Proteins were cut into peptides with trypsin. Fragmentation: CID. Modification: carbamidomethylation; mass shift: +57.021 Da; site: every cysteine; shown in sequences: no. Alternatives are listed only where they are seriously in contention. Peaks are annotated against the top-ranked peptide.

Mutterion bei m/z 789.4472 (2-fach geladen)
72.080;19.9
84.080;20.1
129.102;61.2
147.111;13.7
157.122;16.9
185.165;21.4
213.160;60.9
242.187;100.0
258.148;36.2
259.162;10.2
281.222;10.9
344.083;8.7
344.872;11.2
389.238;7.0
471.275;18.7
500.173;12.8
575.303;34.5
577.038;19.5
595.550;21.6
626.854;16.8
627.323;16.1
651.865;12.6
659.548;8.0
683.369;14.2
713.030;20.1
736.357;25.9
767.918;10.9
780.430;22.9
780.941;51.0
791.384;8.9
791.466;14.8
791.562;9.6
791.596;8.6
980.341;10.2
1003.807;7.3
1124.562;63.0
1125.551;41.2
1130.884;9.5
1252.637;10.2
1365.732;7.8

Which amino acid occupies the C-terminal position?
Lysine, written K.

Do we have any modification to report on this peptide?
No, nothing to report.

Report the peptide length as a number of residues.
Its length is 14 residues.

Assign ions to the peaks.
| m/z | ion |
|---|---|
| 147.11 | y1 +K |
| 389.24 | y3 +IE |
| 575.30 | y5 +AD |
| 791.38 | y7 +TD |
| 1124.56 | y10 +PVH |
| 1252.64 | y11 +K |
| 1365.73 | y12 +L |
| 683.37 | y12++ |
| 213.16 | b2 +IV |
| 651.87 | b12++ |
| 129.10 | y1-H2O |
| 258.15 | y2-H2O |
| 185.17 | a2 |
| 780.43 | prec-H2O++ |
| 780.94 | prec-NH3++ |
| 242.19 | int LK |
| 72.08 | Imm-V |
| 84.08 | Imm-K-NH3 |

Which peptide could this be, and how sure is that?
IVLKPVHTDADIEK (confidence 0.99)

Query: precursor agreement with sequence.
Compared with the calculated m/z (789.4485), the error amounts to -1.7 ppm.

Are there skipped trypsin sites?
Zero missed sites.

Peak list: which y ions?
y1, y3, y5, y7, y10, y11 and y12.